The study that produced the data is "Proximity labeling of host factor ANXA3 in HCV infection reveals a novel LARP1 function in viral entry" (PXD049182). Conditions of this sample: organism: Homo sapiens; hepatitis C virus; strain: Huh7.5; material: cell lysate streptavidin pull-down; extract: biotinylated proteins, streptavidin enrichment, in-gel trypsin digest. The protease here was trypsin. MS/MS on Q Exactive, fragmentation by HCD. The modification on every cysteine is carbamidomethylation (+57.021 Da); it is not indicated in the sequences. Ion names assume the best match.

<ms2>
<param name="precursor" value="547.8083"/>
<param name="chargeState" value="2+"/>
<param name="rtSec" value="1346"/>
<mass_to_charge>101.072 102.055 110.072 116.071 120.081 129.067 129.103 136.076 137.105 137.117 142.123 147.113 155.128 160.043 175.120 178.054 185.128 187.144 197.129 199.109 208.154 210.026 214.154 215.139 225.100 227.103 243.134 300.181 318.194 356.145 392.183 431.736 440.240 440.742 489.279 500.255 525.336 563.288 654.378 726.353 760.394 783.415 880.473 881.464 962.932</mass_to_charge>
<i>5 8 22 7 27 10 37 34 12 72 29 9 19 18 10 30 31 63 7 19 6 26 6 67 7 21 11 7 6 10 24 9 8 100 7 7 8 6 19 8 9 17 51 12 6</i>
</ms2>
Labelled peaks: 102.055 imm. E | 136.076 imm. Y | 137.117 y1-H2O | 155.128 y1 | 187.144 a2 | 197.129 b2-H2O | 199.109 int. TP | 208.154 int. AK(+8) | 215.139 b2 | 227.103 int. PE | 300.181 y2-H2O | 318.194 y2 | 356.145 int. PEE | 431.736 y7-H2O 2+ | 440.742 y7 2+ | 525.336 y4 | 563.288 int. PEEAK(+8) | 654.378 y5 | 726.353 int. PEEAK(+8)Y | 760.394 b7-NH3 | 783.415 y6 | 880.473 y7
Possible peptides:
1. ITPEEAK(+8)YK(+8) (confident)
PTMs: a heavy SILAC label on K7 and a heavy SILAC label on K9; Calculated mass: 1093.5990 Da; Explained intensity: 61%; Cleavages seen: 6 of 8; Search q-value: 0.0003; Protein match: Small ribosomal subunit protein eS4, X isoform (RPS4X, P62701); Residues: 114-122; Residues the ladder does not order: I1-T2, A6-K7